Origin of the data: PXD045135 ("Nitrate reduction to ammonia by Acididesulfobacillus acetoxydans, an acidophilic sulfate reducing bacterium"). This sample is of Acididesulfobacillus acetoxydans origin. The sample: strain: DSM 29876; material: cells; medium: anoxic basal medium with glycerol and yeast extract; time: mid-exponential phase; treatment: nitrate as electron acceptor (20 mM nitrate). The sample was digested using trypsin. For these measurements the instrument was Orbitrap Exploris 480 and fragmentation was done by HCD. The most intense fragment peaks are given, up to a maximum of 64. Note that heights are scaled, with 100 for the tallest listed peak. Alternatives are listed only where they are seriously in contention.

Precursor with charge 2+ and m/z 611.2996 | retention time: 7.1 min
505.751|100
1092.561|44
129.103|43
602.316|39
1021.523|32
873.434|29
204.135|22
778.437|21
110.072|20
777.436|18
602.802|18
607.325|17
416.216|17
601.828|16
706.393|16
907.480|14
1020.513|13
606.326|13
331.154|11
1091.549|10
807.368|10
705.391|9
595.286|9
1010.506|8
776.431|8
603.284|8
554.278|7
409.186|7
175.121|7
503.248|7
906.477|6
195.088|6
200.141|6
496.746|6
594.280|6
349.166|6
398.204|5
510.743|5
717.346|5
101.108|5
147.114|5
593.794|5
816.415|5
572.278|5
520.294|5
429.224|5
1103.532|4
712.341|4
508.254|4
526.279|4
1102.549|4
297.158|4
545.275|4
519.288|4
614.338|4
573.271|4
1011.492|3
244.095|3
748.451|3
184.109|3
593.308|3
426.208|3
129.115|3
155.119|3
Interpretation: NPHGVDVSPDGK (very strong, 99%)
Mass error: +5.0 ppm | Intensity explained: 47% | Bond coverage: 10 of 11 | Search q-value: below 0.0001 | Species: Acididesulfobacillus acetoxydans
Assignments: 505.751 -> y10++, 129.103 -> y1-H2O, 602.316 -> y6, 873.434 -> y9, 204.135 -> y2, 110.072 -> immonium H, 416.216 -> y4, 331.154 -> b3-H2O, 554.278 -> y11++, 409.186 -> internal HGVD, 503.248 -> y5, 195.088 -> internal HG, 496.746 -> y10-H2O++, 349.166 -> b3, 398.204 -> y4-H2O, 717.346 -> y7, 101.108 -> immonium K, 147.114 -> y1, 816.415 -> y8, 545.275 -> y11-H2O++, 184.109 -> a2
Apparently also in the isolation window: KANEAVSGLSSR [z=2] - 175.121 -> y1, 200.141 -> b2, 519.288 -> y5, 606.326 -> y6, 705.391 -> y7, 776.431 -> y8